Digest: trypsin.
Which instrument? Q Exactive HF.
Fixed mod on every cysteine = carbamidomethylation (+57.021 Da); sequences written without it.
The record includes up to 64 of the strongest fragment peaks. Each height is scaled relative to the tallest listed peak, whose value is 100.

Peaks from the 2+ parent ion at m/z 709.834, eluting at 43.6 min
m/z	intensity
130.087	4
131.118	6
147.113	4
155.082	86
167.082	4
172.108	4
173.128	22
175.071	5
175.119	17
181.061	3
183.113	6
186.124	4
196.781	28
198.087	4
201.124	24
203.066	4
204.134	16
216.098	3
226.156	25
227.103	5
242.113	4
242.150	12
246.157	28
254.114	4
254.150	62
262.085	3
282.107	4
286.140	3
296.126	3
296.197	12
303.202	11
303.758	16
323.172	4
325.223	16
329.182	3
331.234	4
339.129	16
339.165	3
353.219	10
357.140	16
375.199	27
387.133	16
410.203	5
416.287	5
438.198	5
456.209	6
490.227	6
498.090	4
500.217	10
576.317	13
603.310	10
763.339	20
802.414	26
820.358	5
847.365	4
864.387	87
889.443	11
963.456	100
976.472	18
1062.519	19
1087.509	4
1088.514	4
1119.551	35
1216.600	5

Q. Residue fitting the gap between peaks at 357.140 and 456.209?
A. A gap of 99.069 fits valine (V), residue mass 99.068.

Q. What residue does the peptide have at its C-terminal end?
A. Arginine, symbol R.

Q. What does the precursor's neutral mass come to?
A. It comes to 1417.653 Da, via (m/z − 1.00728) × 2.

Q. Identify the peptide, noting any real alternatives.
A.
1) DSPGVVTCLDEAR [very strong, 99%]

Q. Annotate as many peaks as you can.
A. 155.082: PG internal, 175.071: a2, 175.119: y1, 203.066: b2, 242.113: SPG internal, 246.157: y2, 254.150: PGV internal, 262.085: TC internal, 282.107: b3-H2O, 339.129: b4-H2O, 353.219: PGVV internal, 357.140: b4, 375.199: y3, 438.198: b5-H2O, 456.209: b5, 490.227: y4, 603.310: y5, 763.339: y6, 847.365: y7-NH3, 864.387: y7, 963.456: y8, 1062.519: y9, 1119.551: y10, 1216.600: y11
Likely interfering peptide: LSIQSSPECIVGK/2 at m/z 709.38, with 147.113: y1, 201.124: b2, 204.134: y2, 303.202: y3, 416.287: y4, 576.317: y5, 802.414: y7, 889.443: y8, 976.472: y9